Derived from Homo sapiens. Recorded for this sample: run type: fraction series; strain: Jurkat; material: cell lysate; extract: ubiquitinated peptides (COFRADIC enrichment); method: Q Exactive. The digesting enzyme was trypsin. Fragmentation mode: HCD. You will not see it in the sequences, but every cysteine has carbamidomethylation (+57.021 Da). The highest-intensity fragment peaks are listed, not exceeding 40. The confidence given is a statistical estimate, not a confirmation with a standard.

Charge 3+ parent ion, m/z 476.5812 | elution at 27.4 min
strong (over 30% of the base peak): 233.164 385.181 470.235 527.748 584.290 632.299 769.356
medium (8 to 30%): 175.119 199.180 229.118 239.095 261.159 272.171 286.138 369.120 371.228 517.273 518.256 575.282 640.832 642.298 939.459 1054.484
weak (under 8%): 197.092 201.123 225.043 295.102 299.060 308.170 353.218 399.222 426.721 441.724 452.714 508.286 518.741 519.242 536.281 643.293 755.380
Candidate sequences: {"FLLDGLHNEVN[Deamidated]R": 0.65, "FLLDGLHN[Deamidated]EVNR": 0.35}
Same sequence; the site is what is uncertain.
Source protein: Ubiquitin carboxyl-terminal hydrolase 2 (USP2, O75604) | Protein positions: 364-375 | Protein's organism: Homo sapiens | Precursor neutral mass: 1426.722 Da
Labelled peaks (best match):
m/z 175.12: y1+ +R
m/z 518.26: y4+ +EVN[Deamidated]
m/z 632.30: y5+ +N
m/z 769.36: y6+ +H
m/z 385.18: y6++
m/z 441.72: y7++ +L
m/z 939.46: y8+ +G
m/z 470.24: y8++
m/z 1054.48: y9+ +D
m/z 527.75: y9++
m/z 584.29: y10++ +L
m/z 640.83: y11++ +L
m/z 261.16: b2+ +FL
m/z 518.74: y9-H2O++
m/z 575.28: y10-H2O++
m/z 233.16: a2+
m/z 201.12: internal LD-CO
m/z 229.12: internal LD
m/z 286.14: internal LDG
m/z 308.17: internal GLH
m/z 399.22: internal LLDG
m/z 519.24: y9-H2O++ iso1